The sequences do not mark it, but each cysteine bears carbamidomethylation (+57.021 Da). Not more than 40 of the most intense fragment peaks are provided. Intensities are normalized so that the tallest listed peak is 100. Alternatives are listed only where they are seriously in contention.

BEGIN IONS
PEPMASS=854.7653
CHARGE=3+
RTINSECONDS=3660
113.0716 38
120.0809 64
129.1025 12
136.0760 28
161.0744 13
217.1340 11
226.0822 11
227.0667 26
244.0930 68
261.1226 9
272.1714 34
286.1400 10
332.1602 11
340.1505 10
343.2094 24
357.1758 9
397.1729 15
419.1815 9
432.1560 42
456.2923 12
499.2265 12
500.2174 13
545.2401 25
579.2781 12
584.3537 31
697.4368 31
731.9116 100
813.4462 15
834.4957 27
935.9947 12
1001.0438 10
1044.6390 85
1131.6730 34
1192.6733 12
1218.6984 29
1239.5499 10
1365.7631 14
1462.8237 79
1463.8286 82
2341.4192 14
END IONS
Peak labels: y2 +PR = 272.1714, y3 +A = 343.2094, y4 +L = 456.2923, y5 +Q = 584.3537, y6 +L = 697.4368, y7 +H = 834.4957, y9 +PL = 1044.6390, y10 +S = 1131.6730, y11 +S = 1218.6984, y12 +F = 1365.7631, y13 +P = 1462.8237, y13++ = 731.9116, y14++ +Y = 813.4462, y17++ +SAS = 935.9947, b4 = 432.1560, b5 +I = 545.2401, a2 = 161.0744, int QD = 244.0930, int YP = 261.1226, int PFS = 332.1602, int QDI = 357.1758, imm. F = 120.0809, imm. Y = 136.0760, y13 iso1 = 1463.8286
Top hit: GMQDIFSASYPFSSPLHLQLAPR [0.99]
Mods: none
Formula: C117H176N30O33S
Calculated monoisotopic mass: 2561.2737 Da
Precursor mass error: +0.2 ppm
Backbone bonds with an ion: 15 of 22
From protein: GRB2-associated and regulator of MAPK protein 1 (GAREM1, Q9H706)
Position in protein: 772-794

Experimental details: Taxonomy: Homo sapiens. Cleaved with trypsin. Method used for fragmentation: HCD.